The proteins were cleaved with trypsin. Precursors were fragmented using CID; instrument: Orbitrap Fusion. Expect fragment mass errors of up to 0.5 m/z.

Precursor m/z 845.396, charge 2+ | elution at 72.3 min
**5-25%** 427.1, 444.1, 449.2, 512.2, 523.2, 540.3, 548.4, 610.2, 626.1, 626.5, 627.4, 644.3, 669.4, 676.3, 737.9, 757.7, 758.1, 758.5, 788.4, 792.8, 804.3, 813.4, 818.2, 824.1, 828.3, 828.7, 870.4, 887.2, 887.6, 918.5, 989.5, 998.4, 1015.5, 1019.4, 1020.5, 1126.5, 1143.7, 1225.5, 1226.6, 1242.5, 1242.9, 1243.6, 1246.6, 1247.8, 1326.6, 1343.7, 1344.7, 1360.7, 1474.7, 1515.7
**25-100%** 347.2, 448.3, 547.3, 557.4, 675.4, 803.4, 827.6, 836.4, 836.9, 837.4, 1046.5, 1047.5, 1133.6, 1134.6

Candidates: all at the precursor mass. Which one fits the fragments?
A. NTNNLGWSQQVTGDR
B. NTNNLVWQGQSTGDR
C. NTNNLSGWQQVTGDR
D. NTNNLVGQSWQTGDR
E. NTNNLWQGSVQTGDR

(C)
Counting the matched b and y ions gives 19 for A, 13 for B, 22 for C, 13 for D and 15 for E.

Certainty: 99%
Ion assignments:
- y3, 347.2
- b4-NH3, 427.1
- b4, 444.1
- y4, 448.3
- y4 13C, 449.2
- b5-NH3, 540.3
- y5, 547.3
- y5 13C, 548.4
- b5, 557.4
- b6-NH3, 627.4
- b6, 644.3
- y6, 675.4
- y6 13C, 676.3
- y13++, 737.9
- y14++, 788.4
- y7, 803.4
- y7 13C, 804.3
- prec-H2O++, 836.4
- b8-NH3, 870.4
- b8, 887.6
- y8, 989.5
- b9-NH3, 998.4
- b9, 1015.5
- y9, 1046.5
- y9 13C, 1047.5
- b10-NH3, 1126.5
- y10, 1133.6
- y10 13C, 1134.6
- b10, 1143.7
- b11-NH3, 1225.5
- b11-NH3 13C, 1226.6
- b11, 1242.5
- y11, 1246.6
- y11 13C, 1247.8
- b12-NH3, 1326.6
- b12, 1343.7
- b12 13C, 1344.7
- y12, 1360.7
- y13, 1474.7
- b14, 1515.7